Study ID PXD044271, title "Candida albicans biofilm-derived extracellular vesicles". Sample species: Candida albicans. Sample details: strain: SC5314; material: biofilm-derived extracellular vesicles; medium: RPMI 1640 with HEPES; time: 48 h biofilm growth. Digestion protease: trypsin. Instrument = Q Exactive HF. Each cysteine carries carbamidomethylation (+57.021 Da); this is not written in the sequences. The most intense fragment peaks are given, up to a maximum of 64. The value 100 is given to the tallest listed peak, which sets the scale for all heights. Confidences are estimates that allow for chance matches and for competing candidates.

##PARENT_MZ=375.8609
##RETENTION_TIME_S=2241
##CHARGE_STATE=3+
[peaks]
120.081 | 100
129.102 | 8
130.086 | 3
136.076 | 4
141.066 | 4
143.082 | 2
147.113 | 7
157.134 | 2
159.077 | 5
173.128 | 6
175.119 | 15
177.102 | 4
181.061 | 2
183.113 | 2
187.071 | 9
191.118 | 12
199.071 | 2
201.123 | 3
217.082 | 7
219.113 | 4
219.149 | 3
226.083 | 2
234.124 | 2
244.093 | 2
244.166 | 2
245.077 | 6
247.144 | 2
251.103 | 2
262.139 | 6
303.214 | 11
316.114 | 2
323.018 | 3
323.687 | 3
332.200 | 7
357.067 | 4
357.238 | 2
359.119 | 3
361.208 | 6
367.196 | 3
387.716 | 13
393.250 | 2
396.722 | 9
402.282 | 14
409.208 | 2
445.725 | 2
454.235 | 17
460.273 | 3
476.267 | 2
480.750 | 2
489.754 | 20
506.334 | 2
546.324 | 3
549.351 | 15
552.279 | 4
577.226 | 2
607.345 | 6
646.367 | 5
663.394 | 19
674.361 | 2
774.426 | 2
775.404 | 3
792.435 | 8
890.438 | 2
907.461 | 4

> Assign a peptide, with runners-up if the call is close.
FADENFVKR, firm

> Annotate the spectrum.
y1: 175.119
y2: 303.214
y3: 402.282
y4: 549.351
y5: 663.394
y5++: 332.200
y6: 792.435
y6++: 396.722
y7: 907.461
y7++: 454.235
y8++: 489.754
b2: 219.113
b5: 577.226
y5-NH3: 646.367
y5-NH3++: 323.687
y6-H2O: 774.426
y6-NH3: 775.404
y6-H2O++: 387.716
y7-NH3: 890.438
y7-NH3++: 445.725
y8-H2O++: 480.750
a2: 191.118
AD-CO internal: 159.077
AD internal: 187.071
DE-CO internal: 217.082
FV-CO internal: 219.149
EN-H2O internal: 226.083
EN internal: 244.093
DE internal: 245.077
FV internal: 247.144
ADE internal: 316.114
DEN internal: 359.119
imm F: 120.081